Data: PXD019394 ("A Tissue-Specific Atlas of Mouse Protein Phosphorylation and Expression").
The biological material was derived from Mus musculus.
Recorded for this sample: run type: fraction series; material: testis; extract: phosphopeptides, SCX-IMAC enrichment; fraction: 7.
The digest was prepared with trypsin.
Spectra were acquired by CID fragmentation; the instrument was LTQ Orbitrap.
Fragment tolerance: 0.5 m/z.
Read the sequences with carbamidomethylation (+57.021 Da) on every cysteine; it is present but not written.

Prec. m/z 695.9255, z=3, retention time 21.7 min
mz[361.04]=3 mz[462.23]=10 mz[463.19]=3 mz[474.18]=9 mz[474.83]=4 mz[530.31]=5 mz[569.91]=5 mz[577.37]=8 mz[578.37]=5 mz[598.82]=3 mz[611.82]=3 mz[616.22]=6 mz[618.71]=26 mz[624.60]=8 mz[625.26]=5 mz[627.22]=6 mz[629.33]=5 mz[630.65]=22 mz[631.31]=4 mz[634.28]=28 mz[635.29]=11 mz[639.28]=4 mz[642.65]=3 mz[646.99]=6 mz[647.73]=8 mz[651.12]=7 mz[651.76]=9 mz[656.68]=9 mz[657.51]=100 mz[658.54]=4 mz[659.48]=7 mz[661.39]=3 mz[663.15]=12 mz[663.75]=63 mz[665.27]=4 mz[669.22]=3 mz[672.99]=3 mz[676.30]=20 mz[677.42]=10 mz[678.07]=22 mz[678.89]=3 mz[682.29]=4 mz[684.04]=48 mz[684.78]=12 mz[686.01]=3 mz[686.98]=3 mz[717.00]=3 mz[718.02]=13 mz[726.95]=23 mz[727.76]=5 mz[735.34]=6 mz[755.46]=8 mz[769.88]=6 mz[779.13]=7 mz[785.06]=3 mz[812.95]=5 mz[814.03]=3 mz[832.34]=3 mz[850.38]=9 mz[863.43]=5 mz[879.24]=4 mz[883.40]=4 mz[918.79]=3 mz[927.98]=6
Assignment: AKTTQEGS(ph)S(ph)ADDTGDTEGR
Match confidence: highly likely, 85%
Alternatives: -
Theoretical neutral mass: 2084.7573 Da
Matched intensity: 41%
Bond coverage: 7 of 18
Taxon: Mus musculus
Precursor neutral mass: 2084.755 Da
Order taken from the database: A1-Q5, E6-S8, S9-D11, T16-R19
Labelled peaks:
  663.75 parent-H3PO4+++
  634.28 y_6
  618.71 b_11++
  726.95 b_13++
  678.07 b_13-H3PO4++
  676.30 b_12++
  635.29 y_6 M+1
  462.23 y_4
  474.18 y_9-H2O++
  850.38 y_8
  577.37 y_5
  755.46 b_14++
  735.34 y_7
  627.22 b_12-H3PO4++
  530.31 b_5
  569.91 b_11-H3PO4++
  665.27 y_13-H3PO4++
  883.40 b_8
  463.19 y_4 M+1
  832.34 y_8-H2O